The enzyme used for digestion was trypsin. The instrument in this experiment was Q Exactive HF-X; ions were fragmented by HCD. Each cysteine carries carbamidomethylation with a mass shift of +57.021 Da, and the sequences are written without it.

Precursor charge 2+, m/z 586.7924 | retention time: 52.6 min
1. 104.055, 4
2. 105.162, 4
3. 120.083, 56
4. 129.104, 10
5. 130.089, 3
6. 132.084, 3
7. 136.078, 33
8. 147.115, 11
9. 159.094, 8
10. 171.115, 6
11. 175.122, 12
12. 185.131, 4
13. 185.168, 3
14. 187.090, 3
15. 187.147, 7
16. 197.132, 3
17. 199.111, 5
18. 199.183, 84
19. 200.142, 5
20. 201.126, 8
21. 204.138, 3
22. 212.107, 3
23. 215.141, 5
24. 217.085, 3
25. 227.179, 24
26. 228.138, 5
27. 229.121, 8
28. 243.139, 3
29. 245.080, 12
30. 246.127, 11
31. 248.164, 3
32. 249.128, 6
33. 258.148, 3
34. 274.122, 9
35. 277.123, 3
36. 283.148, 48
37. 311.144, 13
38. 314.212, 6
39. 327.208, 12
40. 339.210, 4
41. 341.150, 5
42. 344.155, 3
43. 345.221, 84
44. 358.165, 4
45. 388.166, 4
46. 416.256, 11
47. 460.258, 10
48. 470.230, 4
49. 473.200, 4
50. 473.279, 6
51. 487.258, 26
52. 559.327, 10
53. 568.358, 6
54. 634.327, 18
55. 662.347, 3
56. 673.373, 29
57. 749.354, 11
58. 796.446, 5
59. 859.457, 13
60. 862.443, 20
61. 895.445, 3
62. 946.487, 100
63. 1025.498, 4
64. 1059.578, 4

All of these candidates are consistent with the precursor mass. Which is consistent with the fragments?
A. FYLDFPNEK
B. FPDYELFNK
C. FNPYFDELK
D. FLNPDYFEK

The peptide is FYLDFPNEK (A). Count of matched b and y ions: 7 for A, 2 for B, 2 for C and 2 for D.

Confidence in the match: 99%
Fragment matches: 120.083 is imm(F), 129.104 is y1-H2O, 130.089 is y1-NH3, 136.078 is imm(Y), 147.115 is y1, 258.148 is y2-H2O, 283.148 is a2, 311.144 is b2, 341.150 is int. PNE, 470.230 is y4-NH3, 487.258 is y4, 634.327 is y5, 749.354 is y6, 862.443 is y7, 1025.498 is y8